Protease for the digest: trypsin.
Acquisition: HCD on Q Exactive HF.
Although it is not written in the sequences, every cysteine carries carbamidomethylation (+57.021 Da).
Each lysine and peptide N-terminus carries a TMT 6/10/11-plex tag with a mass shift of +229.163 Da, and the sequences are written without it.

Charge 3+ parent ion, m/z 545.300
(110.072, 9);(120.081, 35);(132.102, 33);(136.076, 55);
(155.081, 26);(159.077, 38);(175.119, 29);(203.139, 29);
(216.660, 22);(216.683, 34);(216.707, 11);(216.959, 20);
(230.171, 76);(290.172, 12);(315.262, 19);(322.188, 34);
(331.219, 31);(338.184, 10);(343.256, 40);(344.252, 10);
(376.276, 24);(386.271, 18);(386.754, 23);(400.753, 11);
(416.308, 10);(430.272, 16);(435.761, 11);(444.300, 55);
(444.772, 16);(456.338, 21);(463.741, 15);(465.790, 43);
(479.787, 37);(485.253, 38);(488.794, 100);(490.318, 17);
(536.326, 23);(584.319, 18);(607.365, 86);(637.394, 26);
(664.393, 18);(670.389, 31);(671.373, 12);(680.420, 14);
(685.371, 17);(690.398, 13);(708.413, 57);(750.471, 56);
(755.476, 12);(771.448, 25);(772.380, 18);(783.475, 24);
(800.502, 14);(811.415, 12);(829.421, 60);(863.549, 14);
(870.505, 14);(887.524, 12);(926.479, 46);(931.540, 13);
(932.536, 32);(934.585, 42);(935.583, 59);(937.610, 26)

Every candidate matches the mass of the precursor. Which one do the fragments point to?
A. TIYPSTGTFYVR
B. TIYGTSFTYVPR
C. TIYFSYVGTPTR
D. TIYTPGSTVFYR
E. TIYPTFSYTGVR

Best fit: D
Matching the b and y ions to the spectrum gives 6 for A, 5 for B, 4 for C, 12 for D and 5 for E.

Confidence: 99%
Assignments: 120.081: Imm-F; 136.076: Imm-Y; 175.119: y1; 230.171: tag ion; 331.219: b1; 338.184: y2; 416.308: a2; 444.300: b2; 463.741: y8^2; 485.253: y3; 584.319: y4; 607.365: b3; 680.420: a4; 685.371: y5; 690.398: b4-H2O; 708.413: b4; 811.415: y7-H2O; 829.421: y7; 926.479: y8